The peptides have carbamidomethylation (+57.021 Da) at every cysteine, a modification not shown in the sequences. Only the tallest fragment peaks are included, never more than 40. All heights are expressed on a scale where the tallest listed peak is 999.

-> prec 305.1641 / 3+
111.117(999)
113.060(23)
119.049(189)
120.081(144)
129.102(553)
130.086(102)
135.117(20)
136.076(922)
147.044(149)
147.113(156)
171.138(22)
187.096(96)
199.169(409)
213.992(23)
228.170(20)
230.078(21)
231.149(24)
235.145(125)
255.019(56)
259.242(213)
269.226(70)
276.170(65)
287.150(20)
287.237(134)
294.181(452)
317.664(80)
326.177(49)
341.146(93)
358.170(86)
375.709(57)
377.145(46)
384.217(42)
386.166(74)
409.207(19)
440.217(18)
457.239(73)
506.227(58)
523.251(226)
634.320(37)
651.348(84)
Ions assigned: {"y1 +K": 147.113, "y2 +F": 294.181, "y3 +D": 409.207, "y4 +N": 523.251, "y5 +K": 651.348, "y5(2+)": 326.177, "y6(2+) +V": 375.709, "y1-H2O": 129.102, "y1-NH3": 130.086, "y2-H2O": 276.170, "y4-NH3": 506.227, "y5-NH3": 634.320, "y5-NH3(2+)": 317.664, "a2": 235.145, "parent(2+)": 457.239, "internal-VK": 228.170, "internal-ND": 230.078, "internal-KND": 358.170, "internal-NDF": 377.145, "imm. F": 120.081, "imm. Y": 136.076}
Putative peptide: YVKNDFK, confident, 99%
PTMs: none; Chemical formula: C43H64N10O12; Monoisotopic mass: 912.4705 Da; Mass error: -0.1 ppm; Explained intensity: 56%; Bonds covered: 6 of 6; Source protein: Ras-related protein Rab-17 (RAB17, Q9H0T7); Position in protein: 39-45; Precursor neutral mass: 912.470 Da; Residues the ladder does not order: none

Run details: The sample material stems from Homo sapiens. The proteins underwent trypsin digestion. Fragmented by HCD.